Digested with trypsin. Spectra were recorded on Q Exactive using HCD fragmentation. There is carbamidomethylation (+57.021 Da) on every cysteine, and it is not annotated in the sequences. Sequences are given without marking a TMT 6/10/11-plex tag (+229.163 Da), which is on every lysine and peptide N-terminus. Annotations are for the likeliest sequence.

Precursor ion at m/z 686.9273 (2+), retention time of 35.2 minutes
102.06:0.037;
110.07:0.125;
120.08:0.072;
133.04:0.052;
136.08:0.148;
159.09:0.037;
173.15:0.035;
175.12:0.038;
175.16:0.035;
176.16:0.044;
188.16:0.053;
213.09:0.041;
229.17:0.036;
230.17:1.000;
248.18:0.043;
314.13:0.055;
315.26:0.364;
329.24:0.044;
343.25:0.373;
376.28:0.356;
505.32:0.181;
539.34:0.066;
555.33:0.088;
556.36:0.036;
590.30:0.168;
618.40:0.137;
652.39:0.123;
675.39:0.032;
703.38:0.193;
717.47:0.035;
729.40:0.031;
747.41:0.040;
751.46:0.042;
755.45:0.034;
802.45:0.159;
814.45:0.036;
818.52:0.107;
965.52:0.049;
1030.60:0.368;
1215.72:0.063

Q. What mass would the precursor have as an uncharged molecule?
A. 1371.840 Da; that is (m/z − 1.00728) times 2.

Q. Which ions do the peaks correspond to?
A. 102.06 -> immonium E, 213.09 -> PD internal, 230.17 -> tag ion, 314.13 -> PDT internal, 315.26 -> a1, 343.25 -> b1, 376.28 -> y1, 505.32 -> y2, 555.33 -> b3, 618.40 -> y3, 717.47 -> y4, 755.45 -> b5, 818.52 -> y5, 1030.60 -> y7

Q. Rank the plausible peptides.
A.
1. IPDTVLEK (99%)
Looks chimeric with: SSGEIVYCGQVFEK/3 at m/z 687.70, with 590.30 -> b4, 652.39 -> y3, 703.38 -> b5, 751.46 -> y4, 802.45 -> b6, 965.52 -> b7